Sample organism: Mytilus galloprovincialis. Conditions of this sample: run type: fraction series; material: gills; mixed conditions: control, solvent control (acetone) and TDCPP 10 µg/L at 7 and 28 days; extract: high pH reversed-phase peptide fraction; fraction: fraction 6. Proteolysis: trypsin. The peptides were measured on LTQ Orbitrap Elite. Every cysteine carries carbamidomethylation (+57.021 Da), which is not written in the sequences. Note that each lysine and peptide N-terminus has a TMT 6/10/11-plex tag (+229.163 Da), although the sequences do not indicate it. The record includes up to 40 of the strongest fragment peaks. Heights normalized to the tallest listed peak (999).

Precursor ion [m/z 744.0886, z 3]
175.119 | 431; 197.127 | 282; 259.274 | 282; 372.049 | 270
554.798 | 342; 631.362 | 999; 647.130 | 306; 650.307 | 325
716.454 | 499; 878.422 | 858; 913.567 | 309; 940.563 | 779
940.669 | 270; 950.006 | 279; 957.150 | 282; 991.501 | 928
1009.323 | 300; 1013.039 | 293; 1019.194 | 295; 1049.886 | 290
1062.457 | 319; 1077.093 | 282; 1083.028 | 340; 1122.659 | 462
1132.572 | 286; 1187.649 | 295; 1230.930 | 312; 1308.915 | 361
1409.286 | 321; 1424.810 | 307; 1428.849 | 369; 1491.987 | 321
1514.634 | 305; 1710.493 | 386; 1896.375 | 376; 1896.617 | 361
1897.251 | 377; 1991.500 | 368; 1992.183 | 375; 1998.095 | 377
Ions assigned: 631.362 is b4, 991.501 is y9, 878.422 is y8, 940.563 is b7, 1122.659 is b9-H2O, 175.119 is y1, 650.307 is y6
Proposed peptide: VQSSLPVISVILDTSTADR - fairly confident
Calculated mass: 2229.2419 Da; Intensity explained: 31%; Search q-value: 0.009; Neutral mass: 2229.244 Da; Residues the ladder does not order: V1-S4, L5-V7, I8-V10, L12-D13, T14-D18